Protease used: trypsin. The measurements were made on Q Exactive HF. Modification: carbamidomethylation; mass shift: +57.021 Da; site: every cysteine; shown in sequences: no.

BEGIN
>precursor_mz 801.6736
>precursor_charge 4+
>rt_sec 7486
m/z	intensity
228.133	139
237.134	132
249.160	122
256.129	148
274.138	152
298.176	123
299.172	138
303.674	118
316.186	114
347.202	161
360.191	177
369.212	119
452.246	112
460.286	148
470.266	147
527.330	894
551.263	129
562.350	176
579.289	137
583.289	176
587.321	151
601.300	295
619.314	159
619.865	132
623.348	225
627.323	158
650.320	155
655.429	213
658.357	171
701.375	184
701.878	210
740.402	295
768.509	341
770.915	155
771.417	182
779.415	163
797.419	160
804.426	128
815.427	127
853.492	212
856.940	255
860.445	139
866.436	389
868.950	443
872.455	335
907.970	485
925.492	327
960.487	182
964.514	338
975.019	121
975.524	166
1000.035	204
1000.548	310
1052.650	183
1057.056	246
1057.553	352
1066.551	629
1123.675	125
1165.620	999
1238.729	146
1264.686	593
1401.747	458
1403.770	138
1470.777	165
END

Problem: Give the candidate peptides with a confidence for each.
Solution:
  TLTATMPVYLNALAGEGVHVVTVNEYLATR | 0.99

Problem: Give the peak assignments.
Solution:
m/z 228.133: int(LN)
m/z 237.134: int(VH)
m/z 256.129: int(TAT-H2O)
m/z 274.138: int(TAT)
m/z 298.176: b3-H2O
m/z 299.172: int(LNA)
m/z 316.186: b3
m/z 347.202: y3
m/z 360.191: int(PVY)
m/z 369.212: b4-H2O
m/z 460.286: y4
m/z 470.266: b5-H2O
m/z 587.321: int(PVYLN)
m/z 601.300: b6-H2O
m/z 619.314: b6
m/z 623.348: y5
m/z 658.357: int(PVYLNA)
m/z 701.375: y12^2+
m/z 701.878: y12^2+ M+1
m/z 770.915: y14-NH3^2+
m/z 771.417: y14-NH3^2+ M+1
m/z 779.415: y14^2+
m/z 797.419: prec-NH3^4+
m/z 815.427: b8
m/z 866.436: y7
m/z 872.455: y16^2+
m/z 907.970: y17^2+
m/z 960.487: b9-H2O
m/z 964.514: y18^2+
m/z 1000.035: y19^2+
m/z 1057.056: y20^2+
m/z 1057.553: y20^2+ M+1
m/z 1066.551: y9
m/z 1165.620: y10
m/z 1264.686: y11
m/z 1401.747: y12
Looks chimeric with: QRQDVILFIDEIHEIVGAGSAGDGNMDAGNILKPALAR, charge 5, m/z 801.62; its peaks: y5 527.330, b5 627.323, b6 740.402, y7 768.509, b7 853.492, y10 1052.650